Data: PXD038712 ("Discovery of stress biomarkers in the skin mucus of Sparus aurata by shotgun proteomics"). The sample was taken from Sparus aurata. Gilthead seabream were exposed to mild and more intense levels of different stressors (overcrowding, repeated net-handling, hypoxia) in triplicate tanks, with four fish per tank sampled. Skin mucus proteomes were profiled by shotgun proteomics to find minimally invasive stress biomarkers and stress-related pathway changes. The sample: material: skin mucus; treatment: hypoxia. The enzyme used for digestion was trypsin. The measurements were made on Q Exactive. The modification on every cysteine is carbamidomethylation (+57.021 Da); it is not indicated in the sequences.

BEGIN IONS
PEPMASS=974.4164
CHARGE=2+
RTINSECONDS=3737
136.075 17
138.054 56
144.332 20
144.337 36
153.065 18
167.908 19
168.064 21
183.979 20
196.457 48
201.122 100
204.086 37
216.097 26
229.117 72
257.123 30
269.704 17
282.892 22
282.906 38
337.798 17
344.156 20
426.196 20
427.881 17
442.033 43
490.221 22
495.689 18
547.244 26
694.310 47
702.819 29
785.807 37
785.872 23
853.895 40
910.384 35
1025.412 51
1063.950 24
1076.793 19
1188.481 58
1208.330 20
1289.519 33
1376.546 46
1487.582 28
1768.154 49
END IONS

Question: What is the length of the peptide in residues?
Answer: Residues: 17.

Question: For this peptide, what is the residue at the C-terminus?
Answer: K, lysine.

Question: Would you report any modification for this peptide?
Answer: Nope.

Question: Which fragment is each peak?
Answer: 136.075 Imm-Y, 201.122 a2+, 216.097 internal SQ, 229.117 b2+, 257.123 internal QQ, 344.156 internal SQQ, 426.196 b4-H2O+, 490.221 y4+, 547.244 y5+, 694.310 y6+, 910.384 y8+, 1025.412 y9+, 1188.481 y10+, 1289.519 y11+, 1376.546 y12+, 1487.582 y13-NH3+

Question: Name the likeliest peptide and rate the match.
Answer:
  DISQQSTYDSEFGNDNK, 99%

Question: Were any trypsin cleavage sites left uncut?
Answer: Missed sites: 0.

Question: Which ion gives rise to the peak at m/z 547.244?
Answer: Peak m/z 547.244 -> y5+: the last 5 residues (GNDNK), charge 1+.

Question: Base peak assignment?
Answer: mz=201.122; ion=a2+; description=the first 2 residues (DI), charge 1+, minus CO